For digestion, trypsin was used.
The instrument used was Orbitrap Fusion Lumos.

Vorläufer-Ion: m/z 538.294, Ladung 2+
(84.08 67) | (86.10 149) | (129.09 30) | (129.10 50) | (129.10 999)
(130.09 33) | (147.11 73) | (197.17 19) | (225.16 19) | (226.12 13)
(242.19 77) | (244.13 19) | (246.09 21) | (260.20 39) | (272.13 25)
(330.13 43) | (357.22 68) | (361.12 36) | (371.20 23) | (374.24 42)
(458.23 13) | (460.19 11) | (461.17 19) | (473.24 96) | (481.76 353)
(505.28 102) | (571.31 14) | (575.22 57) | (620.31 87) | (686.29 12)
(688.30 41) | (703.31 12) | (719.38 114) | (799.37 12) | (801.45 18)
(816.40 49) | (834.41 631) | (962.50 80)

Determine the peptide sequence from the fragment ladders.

Since the precursor at m/z 538.294 has charge 2+, its neutral mass is 1074.573 Da.

With water plus a proton (19.018) as the starting point, the y ladder from the C-terminus reads:
y1 147.11: +128.09 = K
y2 260.20: +113.09 = L/I
y3 374.24: +114.04 = N
y4 505.28: +131.04 = M
y5 620.31: +115.03 = D
y6 719.38: +99.07 = V
y7 834.41: +115.03 = D
y8 962.50: +128.09 = K
Step from the last y ion to MH+: 113.08 = L/I

b ladder, starting at 1.007 for a proton, read from the N-terminus:
b2 242.19: +241.18 = a gap that could be K + L/I
b3 357.22: +115.03 = D
b5 571.31: +214.09 = a gap that could be D + V
b7 816.40: +245.09 = a gap that could be M + N
Gap between the last b ion and the whole peptide (MH+, less water): 241.17 = a gap that could be K + L/I

Match = IKDVDMNIK, mass (calc.) = 1074.574 Da. Caveat: nothing in these steps tells L from I.

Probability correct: 0.99
Peak identities: y1-H2O at 129.10; y7 at 834.41; y8++ at 481.76; immonium L/I at 86.10; y6 at 719.38; y4 at 505.28; y8-NH3++ at 473.24; y5 at 620.31; y8 at 962.50; b2 at 242.19; y1 at 147.11; b3 at 357.22; immonium K-NH3 at 84.08; b7 at 816.40; internal DVD at 330.13; y3 at 374.24; y2 at 260.20; internal DMN at 361.12; y1-NH3 at 130.09; internal MN at 246.09; b2-NH3 at 225.16; internal KD at 244.13; internal DVDM at 461.17; b5 at 571.31; internal KDVD at 458.23; b7-NH3 at 799.37; internal VDMN at 460.19